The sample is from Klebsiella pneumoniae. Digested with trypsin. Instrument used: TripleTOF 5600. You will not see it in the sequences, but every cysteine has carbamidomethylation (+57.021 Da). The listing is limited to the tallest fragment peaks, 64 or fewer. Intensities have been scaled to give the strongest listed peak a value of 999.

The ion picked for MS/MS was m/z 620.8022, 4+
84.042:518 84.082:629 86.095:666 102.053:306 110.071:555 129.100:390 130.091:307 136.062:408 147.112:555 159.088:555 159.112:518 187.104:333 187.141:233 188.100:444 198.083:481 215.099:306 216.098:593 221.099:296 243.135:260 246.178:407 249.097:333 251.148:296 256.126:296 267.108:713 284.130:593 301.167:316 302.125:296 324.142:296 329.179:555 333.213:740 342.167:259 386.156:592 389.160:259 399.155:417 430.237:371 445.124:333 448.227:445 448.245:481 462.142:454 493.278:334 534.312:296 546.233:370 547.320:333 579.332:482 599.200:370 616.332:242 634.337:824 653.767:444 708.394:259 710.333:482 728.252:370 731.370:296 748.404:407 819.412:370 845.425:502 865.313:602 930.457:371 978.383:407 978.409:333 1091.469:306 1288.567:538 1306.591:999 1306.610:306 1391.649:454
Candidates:
* NTLLHEHWCDLLEANSVDSVK (confidence 99%)
Mods: only the fixed ones; Elemental formula: C107H166N30O36S; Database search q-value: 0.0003; Taxon: Klebsiella pneumoniae; Neutral mass: 2479.180 Da; Order not shown by the fragments: N1-T2, L4-H5, E6-H7, W8-L11, L12-E13, A14-N15, S16-V17
Marked peaks:
mz,ion
147.112,y1
246.178,y2
333.213,y3
448.245,y4
634.337,y6
819.412,y8
216.098,b2
329.179,b3
579.332,b5
845.425,b7
710.333,b11++
430.237,y4-H2O
616.332,y6-H2O
731.370,y7-NH3
930.457,y9-H2O
1288.567,b10-H2O
188.100,a2
462.142,WCD internal
493.278,LLHE internal
599.200,HWCD internal
84.082,imm K-NH3
86.095,imm L/I
110.071,imm H